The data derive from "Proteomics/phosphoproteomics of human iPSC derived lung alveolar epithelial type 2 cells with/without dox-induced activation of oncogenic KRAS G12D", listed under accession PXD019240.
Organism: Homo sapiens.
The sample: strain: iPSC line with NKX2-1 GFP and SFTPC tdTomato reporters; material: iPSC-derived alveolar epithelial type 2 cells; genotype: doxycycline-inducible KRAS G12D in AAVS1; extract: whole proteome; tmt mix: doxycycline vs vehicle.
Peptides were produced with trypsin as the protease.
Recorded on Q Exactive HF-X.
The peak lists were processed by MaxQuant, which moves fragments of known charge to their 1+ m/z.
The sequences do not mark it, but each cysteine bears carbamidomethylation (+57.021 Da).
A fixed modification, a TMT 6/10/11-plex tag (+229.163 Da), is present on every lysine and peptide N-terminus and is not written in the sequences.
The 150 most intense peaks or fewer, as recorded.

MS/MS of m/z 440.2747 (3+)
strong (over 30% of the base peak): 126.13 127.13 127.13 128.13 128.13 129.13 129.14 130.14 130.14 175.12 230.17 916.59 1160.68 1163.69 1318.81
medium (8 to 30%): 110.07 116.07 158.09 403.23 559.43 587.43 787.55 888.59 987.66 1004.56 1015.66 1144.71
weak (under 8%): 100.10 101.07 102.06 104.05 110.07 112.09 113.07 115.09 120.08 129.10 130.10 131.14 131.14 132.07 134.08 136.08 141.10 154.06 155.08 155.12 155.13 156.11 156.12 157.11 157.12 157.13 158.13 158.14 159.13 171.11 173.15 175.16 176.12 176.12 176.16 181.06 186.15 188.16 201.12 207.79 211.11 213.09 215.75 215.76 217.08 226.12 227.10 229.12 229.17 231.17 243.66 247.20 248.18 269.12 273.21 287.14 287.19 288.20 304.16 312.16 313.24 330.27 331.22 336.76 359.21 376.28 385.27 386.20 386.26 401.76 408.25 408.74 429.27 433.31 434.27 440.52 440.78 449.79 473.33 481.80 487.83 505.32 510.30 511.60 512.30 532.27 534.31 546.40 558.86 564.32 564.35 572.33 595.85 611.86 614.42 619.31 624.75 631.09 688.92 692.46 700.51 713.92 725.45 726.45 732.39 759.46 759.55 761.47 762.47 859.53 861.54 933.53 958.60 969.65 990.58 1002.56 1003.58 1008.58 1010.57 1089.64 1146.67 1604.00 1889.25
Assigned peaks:
- y1+ +R, 175.12
- y2+ +E, 304.16
- y3+ +V, 403.23
- y4+ +E, 532.27
- y5+ +S, 619.31
- y6+ +L, 732.39
- b1+ +K, 587.43
- b2+ +L, 700.51
- b3+ +S, 787.55
- b4+ +E, 916.59
- b5+ +V, 1015.66
- b6+ +E, 1144.71
- y1-H2O+, 157.11
- y1-NH3+, 158.09
- y2-NH3+, 287.14
- y3-NH3+, 386.20
- b3-H2O++, 385.27
- b4-H2O++, 449.79
- a1+, 559.43
- a3+, 759.55
- a4+, 888.59
- a5+, 987.66
- precursor-H2O+++, 434.27
- precursor+, 1318.81
- immonium E, 102.06
- immonium R-NH3, 112.09
- whole tag, 230.17
- tag reporter, 126.13
- tag reporter, 127.13
- tag reporter, 127.13
- tag reporter, 128.13
- tag reporter, 128.13
- tag reporter, 129.13
- tag reporter, 129.14
- tag reporter, 130.14
- tag reporter, 130.14
- tag reporter, 131.14
- tag reporter, 131.14
- y1+ isotope, 176.12
- whole tag isotope, 231.17
Shortlist:
1) KLSEVER: 99%
Modified residues: only the fixed ones
Elemental formula: C52[13C]8H105N13[15N]2O17
Theoretical neutral mass: 1317.8022 Da
Precursor mass error: +0.1 ppm
Explained intensity: 74%
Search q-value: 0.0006
Protein's organism: Homo sapiens
Neutral mass: 1317.802 Da
Residues the ladder does not order: none